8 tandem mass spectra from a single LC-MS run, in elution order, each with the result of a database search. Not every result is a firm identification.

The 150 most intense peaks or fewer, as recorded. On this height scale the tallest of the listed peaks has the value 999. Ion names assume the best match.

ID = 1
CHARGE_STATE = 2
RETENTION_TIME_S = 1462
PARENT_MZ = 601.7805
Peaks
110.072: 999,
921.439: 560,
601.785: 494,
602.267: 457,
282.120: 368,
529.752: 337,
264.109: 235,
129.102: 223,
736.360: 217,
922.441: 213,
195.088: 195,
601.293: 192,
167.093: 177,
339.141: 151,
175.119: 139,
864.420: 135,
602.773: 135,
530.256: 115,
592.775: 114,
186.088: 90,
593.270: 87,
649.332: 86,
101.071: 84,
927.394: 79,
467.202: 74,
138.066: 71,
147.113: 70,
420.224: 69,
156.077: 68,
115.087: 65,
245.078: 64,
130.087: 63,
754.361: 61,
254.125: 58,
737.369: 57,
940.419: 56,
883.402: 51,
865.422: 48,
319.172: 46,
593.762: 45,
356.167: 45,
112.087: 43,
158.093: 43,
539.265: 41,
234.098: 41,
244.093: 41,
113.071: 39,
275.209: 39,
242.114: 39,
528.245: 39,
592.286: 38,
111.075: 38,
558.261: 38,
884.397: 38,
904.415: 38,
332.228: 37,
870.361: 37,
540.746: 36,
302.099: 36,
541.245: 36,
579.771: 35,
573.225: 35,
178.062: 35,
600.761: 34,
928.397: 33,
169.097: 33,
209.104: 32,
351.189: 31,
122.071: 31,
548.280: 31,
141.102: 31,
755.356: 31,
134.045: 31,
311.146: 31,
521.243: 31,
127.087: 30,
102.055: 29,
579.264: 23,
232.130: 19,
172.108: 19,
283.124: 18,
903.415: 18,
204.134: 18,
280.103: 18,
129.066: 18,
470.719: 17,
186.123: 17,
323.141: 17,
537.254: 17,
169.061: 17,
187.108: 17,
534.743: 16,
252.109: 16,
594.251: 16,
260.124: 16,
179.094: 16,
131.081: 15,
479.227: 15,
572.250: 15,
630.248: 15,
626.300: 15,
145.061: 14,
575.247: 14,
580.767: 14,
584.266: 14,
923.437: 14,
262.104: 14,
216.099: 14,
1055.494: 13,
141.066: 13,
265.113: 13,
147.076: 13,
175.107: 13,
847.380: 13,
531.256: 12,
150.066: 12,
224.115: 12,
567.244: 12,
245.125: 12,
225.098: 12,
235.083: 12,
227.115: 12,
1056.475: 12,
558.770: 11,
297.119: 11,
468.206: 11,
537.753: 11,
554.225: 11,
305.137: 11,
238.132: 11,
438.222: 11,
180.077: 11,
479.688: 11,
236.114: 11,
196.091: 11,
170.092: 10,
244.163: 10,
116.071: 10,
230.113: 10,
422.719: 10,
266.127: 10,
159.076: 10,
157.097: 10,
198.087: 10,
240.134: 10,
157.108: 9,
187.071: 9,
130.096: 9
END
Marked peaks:
101.071: imm. Q
110.072: imm. H
111.075: imm. H 13C
112.087: imm. R-NH3
131.081: TG-CO internal
141.066: TG-H2O internal
145.061: b2
157.108: y1-H2O
158.093: y1-NH3
159.076: TG internal
167.093: GH-CO internal
175.119: y1
186.088: GQ internal
195.088: GH internal
196.091: GH internal 13C
198.087: QS-H2O internal
216.099: QS internal
230.113: TQ internal
245.125: y2-NH3
252.109: GHG internal
254.125: a3
264.109: b3-H2O
265.113: b3-H2O 13C
282.120: b3
283.124: b3 13C
311.146: a4
319.172: y3
339.141: b4
420.224: y4
467.202: b5
468.206: b5 13C
521.243: y10-NH3²⁺
529.752: y10²⁺
530.256: y10²⁺ 13C
548.280: y5
558.261: y11²⁺
592.775: p-H2O²⁺
649.332: y6
736.360: y7
737.369: y7 13C
864.420: y8
865.422: y8 13C
904.415: y9-NH3
921.439: y9
922.441: y9 13C
923.437: y9 13C2
Candidate sequences:
  SGHGQSTQTGSR [very strong, 99%]
Matched intensity: 55%
Backbone bonds with an ion: 10 of 11
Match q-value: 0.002
Organism: Homo sapiens
Neutral mass: 1201.546 Da

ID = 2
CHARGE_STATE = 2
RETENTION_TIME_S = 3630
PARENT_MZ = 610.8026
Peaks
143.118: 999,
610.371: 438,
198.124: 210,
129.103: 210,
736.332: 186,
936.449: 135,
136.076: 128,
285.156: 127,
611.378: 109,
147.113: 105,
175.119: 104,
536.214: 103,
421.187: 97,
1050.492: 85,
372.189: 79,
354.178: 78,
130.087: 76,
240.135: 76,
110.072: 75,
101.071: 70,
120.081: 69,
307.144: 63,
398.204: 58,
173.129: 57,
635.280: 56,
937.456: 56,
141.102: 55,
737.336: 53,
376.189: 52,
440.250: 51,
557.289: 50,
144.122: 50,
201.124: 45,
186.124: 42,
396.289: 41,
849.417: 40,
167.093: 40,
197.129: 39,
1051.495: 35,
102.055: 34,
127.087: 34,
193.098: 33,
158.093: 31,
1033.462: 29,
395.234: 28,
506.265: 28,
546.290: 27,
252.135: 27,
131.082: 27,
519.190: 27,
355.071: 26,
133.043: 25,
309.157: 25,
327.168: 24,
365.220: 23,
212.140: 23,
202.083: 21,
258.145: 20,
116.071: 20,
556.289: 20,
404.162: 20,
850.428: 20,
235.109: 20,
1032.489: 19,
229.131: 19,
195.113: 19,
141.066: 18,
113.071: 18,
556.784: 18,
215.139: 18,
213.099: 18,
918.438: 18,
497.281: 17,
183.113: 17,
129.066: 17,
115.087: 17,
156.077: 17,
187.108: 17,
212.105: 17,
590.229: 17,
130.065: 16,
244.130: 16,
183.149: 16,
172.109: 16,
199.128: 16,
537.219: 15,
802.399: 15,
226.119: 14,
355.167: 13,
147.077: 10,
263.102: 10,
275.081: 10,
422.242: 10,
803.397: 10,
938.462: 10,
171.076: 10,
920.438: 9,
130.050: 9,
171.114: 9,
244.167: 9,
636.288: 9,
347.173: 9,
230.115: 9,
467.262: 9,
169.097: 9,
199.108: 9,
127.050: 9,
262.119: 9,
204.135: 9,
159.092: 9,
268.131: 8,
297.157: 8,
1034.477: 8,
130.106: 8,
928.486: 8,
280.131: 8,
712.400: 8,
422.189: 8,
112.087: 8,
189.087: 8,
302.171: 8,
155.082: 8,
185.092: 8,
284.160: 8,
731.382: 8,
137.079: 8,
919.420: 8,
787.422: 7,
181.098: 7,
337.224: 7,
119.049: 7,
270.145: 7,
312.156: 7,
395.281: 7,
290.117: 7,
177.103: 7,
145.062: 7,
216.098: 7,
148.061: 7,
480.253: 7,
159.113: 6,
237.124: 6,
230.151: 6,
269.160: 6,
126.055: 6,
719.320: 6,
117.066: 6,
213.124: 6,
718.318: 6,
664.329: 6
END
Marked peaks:
129.103: y1-H2O
130.087: y1-NH3
133.043: imm. C(cam)
143.118: a1
144.122: a1 13C
147.113: y1
171.114: b1
173.129: SI-CO internal
183.113: SI-H2O internal
197.129: IT-H2O internal
201.124: SI internal
202.083: NS internal
215.139: IT internal
268.131: b2-NH3
275.081: NC[+57.0215] internal
284.160: SIT-H2O internal
285.156: b2
290.117: y2-NH3
302.171: SIT internal
307.144: y2
354.178: b3-H2O
372.189: b3
404.162: y3-NH3
421.187: y3
422.189: y3 13C
467.262: b4-H2O
519.190: y4-NH3
536.214: y4
537.219: y4 13C
635.280: y5
636.288: y5 13C
718.318: y6-H2O
736.332: y6
737.336: y6 13C
849.417: y7
918.438: y8-H2O
919.420: y8-NH3
936.449: y8
937.456: y8 13C
938.462: y8 13C2
1032.489: y9-H2O
1033.462: y9-NH3
1050.492: y9
1051.495: y9 13C
Candidate sequences:
  [+57.0215]-INSITVDNC[+57.0215]K [moderate, 80%]
Neutral mass: 1219.591 Da

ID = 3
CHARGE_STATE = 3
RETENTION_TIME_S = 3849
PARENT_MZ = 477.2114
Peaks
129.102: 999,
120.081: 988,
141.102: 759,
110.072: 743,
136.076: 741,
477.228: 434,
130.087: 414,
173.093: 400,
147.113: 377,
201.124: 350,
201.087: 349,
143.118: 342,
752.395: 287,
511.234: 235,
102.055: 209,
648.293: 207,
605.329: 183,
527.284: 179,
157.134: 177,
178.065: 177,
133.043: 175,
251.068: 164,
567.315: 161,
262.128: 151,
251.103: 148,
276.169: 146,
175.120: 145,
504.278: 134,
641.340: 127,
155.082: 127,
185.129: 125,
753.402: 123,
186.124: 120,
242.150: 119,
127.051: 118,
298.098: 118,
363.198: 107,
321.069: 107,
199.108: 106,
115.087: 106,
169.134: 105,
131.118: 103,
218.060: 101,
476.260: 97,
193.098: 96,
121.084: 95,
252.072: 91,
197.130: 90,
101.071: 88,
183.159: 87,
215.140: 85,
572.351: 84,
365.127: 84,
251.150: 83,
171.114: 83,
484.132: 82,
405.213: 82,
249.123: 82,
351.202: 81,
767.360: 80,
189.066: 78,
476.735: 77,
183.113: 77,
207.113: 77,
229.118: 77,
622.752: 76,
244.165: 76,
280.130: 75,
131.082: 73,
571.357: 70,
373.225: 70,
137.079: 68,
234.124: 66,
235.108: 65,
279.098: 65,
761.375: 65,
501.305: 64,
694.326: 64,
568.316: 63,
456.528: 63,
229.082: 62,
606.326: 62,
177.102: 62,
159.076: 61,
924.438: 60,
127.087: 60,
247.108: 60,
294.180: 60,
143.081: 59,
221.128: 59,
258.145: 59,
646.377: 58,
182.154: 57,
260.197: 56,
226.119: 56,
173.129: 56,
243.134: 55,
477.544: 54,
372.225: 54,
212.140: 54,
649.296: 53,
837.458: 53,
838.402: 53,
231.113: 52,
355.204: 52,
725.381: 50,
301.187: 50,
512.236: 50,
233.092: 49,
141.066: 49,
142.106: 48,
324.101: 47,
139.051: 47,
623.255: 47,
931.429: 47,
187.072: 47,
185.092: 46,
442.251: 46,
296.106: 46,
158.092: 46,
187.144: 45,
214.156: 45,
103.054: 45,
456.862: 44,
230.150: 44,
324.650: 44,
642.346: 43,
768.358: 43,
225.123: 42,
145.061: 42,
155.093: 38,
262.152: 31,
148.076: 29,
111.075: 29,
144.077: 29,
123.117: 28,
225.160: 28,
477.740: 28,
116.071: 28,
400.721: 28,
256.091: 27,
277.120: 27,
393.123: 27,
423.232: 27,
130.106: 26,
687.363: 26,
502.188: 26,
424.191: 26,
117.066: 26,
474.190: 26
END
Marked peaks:
110.072: imm. H
111.075: imm. H 13C
120.081: imm. F
121.084: imm. F 13C
129.102: y1-H2O
130.087: y1-NH3
130.106: y1-H2O 13C
133.043: imm. C(cam)
136.076: imm. Y
137.079: imm. Y 13C
147.113: y1
186.124: b1
276.169: y2-H2O
294.180: y2
324.650: y5²⁺
351.202: y3
365.127: C[+57.0215]GF internal
484.132: C[+57.0215]C[+57.0215]Y internal
502.188: HC[+57.0215]GF internal
511.234: y4
512.236: y4 13C
622.752: y9²⁺
623.255: y9²⁺ 13C
648.293: y5
649.296: y5 13C
761.375: y6
924.438: y7
Candidate sequences:
  [+57.0215]-KC[+57.0215]C[+57.0215]YLHC[+57.0215]GFK [moderate, 70%]
Neutral mass: 1428.612 Da

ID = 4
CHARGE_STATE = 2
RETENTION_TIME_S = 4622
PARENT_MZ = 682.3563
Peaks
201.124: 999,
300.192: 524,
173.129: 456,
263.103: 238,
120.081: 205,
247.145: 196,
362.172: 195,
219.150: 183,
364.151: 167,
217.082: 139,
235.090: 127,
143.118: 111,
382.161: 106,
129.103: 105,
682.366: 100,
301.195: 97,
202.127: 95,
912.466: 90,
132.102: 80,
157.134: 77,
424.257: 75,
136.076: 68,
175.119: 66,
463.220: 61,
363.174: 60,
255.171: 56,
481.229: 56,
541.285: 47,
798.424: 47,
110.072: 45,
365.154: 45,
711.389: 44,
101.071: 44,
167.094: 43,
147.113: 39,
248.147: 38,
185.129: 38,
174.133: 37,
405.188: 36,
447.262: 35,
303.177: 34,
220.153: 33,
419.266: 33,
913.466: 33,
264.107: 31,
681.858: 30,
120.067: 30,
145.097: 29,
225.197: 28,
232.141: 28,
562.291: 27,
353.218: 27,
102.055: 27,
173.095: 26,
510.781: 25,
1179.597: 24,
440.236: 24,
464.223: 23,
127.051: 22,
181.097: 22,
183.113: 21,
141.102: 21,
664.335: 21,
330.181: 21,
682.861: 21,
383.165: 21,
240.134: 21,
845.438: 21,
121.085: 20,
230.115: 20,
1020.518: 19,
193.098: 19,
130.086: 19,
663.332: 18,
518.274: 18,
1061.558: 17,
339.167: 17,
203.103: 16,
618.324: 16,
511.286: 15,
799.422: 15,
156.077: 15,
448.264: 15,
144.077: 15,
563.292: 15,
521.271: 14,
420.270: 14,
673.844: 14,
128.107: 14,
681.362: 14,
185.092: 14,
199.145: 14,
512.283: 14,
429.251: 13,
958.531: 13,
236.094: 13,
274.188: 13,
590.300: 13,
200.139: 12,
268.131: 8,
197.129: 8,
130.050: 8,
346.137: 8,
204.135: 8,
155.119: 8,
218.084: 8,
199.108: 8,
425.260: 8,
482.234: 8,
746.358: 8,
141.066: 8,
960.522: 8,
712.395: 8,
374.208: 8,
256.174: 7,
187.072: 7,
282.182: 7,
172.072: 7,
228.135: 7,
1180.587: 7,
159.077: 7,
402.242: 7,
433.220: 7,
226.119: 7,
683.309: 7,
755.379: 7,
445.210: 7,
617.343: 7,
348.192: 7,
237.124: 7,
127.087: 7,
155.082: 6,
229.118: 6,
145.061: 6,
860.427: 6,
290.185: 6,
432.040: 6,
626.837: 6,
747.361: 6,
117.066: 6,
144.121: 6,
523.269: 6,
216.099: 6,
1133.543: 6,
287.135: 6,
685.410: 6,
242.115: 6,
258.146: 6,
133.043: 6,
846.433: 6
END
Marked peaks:
110.072: imm. H
157.134: a2
175.119: y1
185.129: b2
232.141: y2
303.177: y3
339.167: b4
440.236: y4
523.269: y5-H2O
541.285: y5
590.300: y12²⁺
673.844: p-NH3²⁺
711.389: y7
712.395: y7 13C
798.424: y8
799.422: y8 13C
912.466: y9
913.466: y9 13C
1179.597: y12
Candidate sequences:
  ALD[-18.0106]GINSGITHAGR [weak, 40%]
Neutral mass: 1362.698 Da

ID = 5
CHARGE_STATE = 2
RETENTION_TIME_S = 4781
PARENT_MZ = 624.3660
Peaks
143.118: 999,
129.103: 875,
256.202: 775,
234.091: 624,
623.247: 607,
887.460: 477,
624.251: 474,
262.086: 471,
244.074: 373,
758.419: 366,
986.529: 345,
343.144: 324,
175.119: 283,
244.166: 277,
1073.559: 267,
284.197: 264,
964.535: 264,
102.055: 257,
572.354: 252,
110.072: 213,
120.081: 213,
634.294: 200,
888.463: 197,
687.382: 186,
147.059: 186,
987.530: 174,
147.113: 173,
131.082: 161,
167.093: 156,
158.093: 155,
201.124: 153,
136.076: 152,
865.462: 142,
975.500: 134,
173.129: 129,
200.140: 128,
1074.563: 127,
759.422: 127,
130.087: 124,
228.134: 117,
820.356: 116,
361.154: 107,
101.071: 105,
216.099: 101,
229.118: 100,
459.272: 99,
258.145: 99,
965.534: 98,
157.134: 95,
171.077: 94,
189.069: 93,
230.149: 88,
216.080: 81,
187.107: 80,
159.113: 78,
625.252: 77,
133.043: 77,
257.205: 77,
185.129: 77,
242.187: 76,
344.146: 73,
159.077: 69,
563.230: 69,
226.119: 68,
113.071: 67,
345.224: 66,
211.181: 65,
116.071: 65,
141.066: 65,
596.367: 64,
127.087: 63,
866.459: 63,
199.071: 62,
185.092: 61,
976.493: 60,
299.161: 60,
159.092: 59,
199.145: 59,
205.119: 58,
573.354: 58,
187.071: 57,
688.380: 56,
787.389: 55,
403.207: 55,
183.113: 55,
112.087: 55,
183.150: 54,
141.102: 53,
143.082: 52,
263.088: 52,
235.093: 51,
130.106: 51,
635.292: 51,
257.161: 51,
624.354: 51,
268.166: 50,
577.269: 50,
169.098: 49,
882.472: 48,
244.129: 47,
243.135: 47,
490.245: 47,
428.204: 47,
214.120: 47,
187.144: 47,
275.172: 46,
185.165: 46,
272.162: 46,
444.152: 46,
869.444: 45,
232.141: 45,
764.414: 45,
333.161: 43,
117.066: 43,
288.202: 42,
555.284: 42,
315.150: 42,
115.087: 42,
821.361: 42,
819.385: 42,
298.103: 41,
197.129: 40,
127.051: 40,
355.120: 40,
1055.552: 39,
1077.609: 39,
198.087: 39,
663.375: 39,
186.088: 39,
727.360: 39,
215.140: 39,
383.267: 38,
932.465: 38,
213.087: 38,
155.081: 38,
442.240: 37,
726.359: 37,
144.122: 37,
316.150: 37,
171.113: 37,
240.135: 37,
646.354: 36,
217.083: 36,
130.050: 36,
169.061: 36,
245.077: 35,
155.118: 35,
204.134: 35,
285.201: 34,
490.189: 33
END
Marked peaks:
101.071: imm. Q
129.103: y1-H2O
130.087: y1-NH3
130.106: y1-H2O 13C
143.118: a1
144.122: a1 13C
147.113: y1
171.113: b1
256.202: a2
257.161: y2-H2O
257.205: a2 13C
258.145: y2-NH3
275.172: y2
284.197: b2
285.201: b2 13C
383.267: b3
663.375: y6
764.414: y7
865.462: y8
866.459: y8 13C
964.535: y9
965.534: y9 13C
1077.609: y10
Candidate sequences:
  [+57.0215]-LLVTTSTSLQK [moderate, 70%]
Neutral mass: 1246.717 Da

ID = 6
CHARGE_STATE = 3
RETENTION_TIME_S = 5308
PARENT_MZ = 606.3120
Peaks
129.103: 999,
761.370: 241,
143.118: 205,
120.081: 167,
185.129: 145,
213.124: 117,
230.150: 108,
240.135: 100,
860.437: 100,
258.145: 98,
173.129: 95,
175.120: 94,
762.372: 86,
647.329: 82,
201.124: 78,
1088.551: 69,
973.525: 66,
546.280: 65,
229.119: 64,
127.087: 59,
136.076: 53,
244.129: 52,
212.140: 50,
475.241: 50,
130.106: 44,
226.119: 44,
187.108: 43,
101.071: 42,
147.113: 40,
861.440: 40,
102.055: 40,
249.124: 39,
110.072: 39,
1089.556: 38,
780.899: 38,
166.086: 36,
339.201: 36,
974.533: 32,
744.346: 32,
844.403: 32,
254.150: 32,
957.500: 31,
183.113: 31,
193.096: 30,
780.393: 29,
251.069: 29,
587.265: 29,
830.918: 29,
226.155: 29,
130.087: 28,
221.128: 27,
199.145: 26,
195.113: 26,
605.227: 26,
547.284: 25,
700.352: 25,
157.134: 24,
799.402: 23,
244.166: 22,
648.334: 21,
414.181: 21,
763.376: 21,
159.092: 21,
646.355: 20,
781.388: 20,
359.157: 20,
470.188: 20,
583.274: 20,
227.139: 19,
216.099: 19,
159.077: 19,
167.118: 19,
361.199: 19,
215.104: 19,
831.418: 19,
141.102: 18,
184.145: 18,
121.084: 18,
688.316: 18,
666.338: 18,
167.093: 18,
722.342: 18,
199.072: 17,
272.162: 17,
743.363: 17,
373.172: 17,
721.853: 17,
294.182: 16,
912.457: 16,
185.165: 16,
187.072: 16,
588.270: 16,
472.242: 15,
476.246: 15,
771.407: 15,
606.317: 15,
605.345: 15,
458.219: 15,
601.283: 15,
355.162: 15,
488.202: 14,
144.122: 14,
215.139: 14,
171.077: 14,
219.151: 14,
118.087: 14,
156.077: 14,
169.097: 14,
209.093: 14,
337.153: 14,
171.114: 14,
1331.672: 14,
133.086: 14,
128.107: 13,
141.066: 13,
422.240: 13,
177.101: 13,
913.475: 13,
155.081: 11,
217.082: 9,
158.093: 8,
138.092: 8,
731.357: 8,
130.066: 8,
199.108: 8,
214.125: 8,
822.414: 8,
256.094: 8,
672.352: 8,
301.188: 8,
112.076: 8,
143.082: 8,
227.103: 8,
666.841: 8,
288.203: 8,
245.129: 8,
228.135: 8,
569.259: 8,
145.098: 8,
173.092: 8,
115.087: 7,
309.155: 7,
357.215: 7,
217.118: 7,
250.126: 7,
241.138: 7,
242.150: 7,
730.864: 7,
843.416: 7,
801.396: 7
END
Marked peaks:
102.055: imm. E
129.103: a1
130.106: a1 13C
145.098: TA-CO internal
155.081: TA-H2O internal
158.093: y1-NH3
159.092: imm. W
173.092: TA internal
173.129: TV-CO internal
175.120: y1
183.113: TV-H2O internal
201.124: TV internal
216.099: NT internal
229.119: VE internal
230.150: a2
240.135: b2-H2O
241.138: b2-H2O 13C
244.129: DK internal
258.145: b2
339.201: b3-H2O
355.162: EDK-H2O internal
357.215: b3
359.157: DKD internal
361.199: y2
373.172: EDK internal
458.219: y3-NH3
472.242: VEDK internal
475.241: y3
476.246: y3 13C
488.202: EDKD internal
546.280: y4
547.284: y4 13C
583.274: b5-H2O
601.283: b5
647.329: y5
648.334: y5 13C
666.338: y11²⁺
666.841: y11²⁺ 13C
721.853: y12-H2O²⁺
722.342: y12-NH3²⁺
730.864: y12²⁺
743.363: y6-H2O
744.346: y6-NH3
761.370: y6
762.372: y6 13C
763.376: y6 13C2
780.393: y13²⁺
780.899: y13²⁺ 13C
822.414: y14-NH3²⁺
830.918: y14²⁺
831.418: y14²⁺ 13C
843.416: y7-NH3
844.403: b7
860.437: y7
861.440: y7 13C
973.525: y8
974.533: y8 13C
1088.551: y9
1089.556: y9 13C
1331.672: y11
Candidate sequences:
  [+57.0215]-VTVEDKDLVNTANWR [strong, 90%]
Matched intensity: 59%
Backbone bonds with an ion: 14 of 14
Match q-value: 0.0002
Organism: Homo sapiens
Neutral mass: 1815.914 Da

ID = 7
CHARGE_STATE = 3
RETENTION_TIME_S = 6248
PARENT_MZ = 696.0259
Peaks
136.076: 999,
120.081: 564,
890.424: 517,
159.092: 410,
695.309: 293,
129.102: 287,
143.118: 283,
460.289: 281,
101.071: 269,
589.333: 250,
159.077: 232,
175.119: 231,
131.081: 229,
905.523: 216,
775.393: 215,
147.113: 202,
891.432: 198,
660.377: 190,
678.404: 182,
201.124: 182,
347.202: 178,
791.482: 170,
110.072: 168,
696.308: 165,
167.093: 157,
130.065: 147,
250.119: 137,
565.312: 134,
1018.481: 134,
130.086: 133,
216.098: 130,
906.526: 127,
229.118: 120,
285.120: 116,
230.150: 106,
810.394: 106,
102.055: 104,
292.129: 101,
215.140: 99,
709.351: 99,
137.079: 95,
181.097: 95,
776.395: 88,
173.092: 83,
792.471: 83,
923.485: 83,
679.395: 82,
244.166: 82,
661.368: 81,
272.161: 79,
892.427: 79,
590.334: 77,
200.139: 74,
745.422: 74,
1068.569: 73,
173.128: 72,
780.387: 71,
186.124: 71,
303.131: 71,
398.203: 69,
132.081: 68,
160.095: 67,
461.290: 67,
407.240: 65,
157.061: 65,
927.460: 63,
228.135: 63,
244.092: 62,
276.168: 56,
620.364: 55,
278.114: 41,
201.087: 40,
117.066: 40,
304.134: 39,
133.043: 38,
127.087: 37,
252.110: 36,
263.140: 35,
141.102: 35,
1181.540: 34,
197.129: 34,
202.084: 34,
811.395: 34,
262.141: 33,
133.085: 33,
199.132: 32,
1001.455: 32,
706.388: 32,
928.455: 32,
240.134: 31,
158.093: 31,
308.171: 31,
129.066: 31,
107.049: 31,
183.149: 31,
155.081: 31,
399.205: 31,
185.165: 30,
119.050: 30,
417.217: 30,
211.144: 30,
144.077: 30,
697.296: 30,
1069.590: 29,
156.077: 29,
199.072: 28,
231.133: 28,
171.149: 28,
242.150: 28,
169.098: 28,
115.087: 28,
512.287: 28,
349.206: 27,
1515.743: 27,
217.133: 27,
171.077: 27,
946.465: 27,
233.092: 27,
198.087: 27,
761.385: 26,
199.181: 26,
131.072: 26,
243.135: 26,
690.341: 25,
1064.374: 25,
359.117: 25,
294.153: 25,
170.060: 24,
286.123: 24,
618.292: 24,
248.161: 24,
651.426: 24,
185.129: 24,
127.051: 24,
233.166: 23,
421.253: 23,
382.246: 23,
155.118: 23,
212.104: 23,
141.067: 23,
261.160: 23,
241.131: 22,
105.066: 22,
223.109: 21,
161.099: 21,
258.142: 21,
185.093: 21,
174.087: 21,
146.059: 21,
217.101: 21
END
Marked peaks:
101.071: imm. Q
102.055: imm. E
110.072: imm. H
131.081: a2
136.076: imm. Y
137.079: imm. Y 13C
141.067: b2-H2O
155.081: AT-H2O internal
158.093: y1-NH3
159.077: b2
173.092: AT internal
175.119: y1
185.129: AI internal
200.139: IN-CO internal
201.087: AE internal
215.140: EL-CO internal
216.098: QD-CO internal
217.101: QD-CO internal 13C
228.135: IN internal
243.135: EL internal
244.092: QD internal
244.166: a3
250.119: NY-CO internal
272.161: b3
276.168: y2
278.114: NY internal
292.129: YQ internal
308.171: H[+57.0215]L internal
347.202: y3
407.240: IVH[+57.0215] internal
421.253: H[+57.0215]LI internal
460.289: y4
461.290: y4 13C
565.312: b5
589.333: y5
590.334: y5 13C
660.377: y6
678.404: b6
690.341: p-NH3³⁺
761.385: y13²⁺
775.393: y7
776.395: y7 13C
791.482: b7
890.424: y8
891.432: y8 13C
905.523: b8
906.526: b8 13C
1001.455: y9-NH3
1018.481: y9
1181.540: y10
Candidate sequences:
  SAIVH[+57.0215]LINYQDDAELATR [weak, 60%]
  [+57.0215]-SAIVHLINYQDDAELATR [very weak, 10%]
The peaks do not settle the modification site.
Neutral mass: 2085.056 Da

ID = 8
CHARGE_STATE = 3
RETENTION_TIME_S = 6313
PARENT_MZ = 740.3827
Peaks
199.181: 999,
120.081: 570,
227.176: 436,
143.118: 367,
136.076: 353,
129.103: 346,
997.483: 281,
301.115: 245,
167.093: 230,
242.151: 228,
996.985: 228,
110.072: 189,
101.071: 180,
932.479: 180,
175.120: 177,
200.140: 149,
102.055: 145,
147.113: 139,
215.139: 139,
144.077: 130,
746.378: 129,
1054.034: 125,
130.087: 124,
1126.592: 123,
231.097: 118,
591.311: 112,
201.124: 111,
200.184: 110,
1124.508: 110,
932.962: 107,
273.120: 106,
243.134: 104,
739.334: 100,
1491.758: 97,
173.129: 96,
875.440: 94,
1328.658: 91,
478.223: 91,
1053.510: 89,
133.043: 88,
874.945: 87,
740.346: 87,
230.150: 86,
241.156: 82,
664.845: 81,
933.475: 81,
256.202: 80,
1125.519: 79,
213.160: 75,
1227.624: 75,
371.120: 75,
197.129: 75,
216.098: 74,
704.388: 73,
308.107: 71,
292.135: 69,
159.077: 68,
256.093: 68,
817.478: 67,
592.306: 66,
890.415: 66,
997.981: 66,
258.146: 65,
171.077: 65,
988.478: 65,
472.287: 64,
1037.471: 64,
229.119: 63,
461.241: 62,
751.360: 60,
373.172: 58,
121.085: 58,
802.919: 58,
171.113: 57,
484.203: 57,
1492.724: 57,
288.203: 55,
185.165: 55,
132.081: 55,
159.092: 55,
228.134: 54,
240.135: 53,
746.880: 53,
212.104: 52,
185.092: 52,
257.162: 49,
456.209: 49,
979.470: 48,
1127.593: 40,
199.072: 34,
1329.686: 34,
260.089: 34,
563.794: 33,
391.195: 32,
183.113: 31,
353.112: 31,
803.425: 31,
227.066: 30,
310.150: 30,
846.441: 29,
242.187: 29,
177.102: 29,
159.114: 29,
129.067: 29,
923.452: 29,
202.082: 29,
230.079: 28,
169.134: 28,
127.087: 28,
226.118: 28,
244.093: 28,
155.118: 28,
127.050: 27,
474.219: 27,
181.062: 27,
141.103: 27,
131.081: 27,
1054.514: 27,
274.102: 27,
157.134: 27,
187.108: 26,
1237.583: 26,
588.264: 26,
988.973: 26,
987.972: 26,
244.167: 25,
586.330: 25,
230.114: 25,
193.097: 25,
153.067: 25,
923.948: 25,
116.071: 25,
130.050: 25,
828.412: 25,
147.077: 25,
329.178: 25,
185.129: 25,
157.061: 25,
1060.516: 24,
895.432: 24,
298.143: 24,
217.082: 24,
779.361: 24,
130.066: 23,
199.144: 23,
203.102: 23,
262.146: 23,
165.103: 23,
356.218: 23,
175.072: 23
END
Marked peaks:
102.055: imm. E
110.072: imm. H
136.076: imm. Y
175.120: y1
199.181: a2
200.184: a2 13C
227.176: b2
240.135: GSI-H2O internal
258.146: GSI internal
260.089: DGS internal
356.218: b3
373.172: DGSI internal
391.195: y3
478.223: y4
563.794: y9²⁺
591.311: y5
664.845: y11²⁺
704.388: y6
746.378: y12²⁺
746.880: y12²⁺ 13C
802.919: y13²⁺
803.425: y13²⁺ 13C
817.478: y7
846.441: y14²⁺
874.945: y15²⁺
875.440: y15²⁺ 13C
923.452: y16-H2O²⁺
923.948: y16-H2O²⁺ 13C
987.972: y17-H2O²⁺
988.478: y17-NH3²⁺
988.973: y17-NH3²⁺ 13C
996.985: y17²⁺
997.483: y17²⁺ 13C
997.981: y17²⁺ 13C2
1053.510: y18²⁺
1126.592: y9
1127.593: y9 13C
1227.624: y10
1328.658: y11
1491.758: y12
Candidate sequences:
  ILEDGSIYTTH[+57.0215]DLILSSER [moderate, 70%]
  ILEDGSIYTTHD[+57.0215]LILSSER [very weak, 5%]
The peaks do not settle the modification site.
Neutral mass: 2218.126 Da

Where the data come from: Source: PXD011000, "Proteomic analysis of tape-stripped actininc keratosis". In terms of species, the sample is from Homo sapiens. The study evaluates tape stripping of the stratum corneum as a non-invasive way to profile the skin proteome in actinic keratosis. Tape strips from lesional and normal skin of five patients were analysed by label-free LC-MS/MS, each in two technical replicate injections. Sample details: material: skin stratum corneum (tape strip); clinical group: actinic keratosis lesion. The proteins had been digested by trypsin. Setup: Q Exactive, HCD.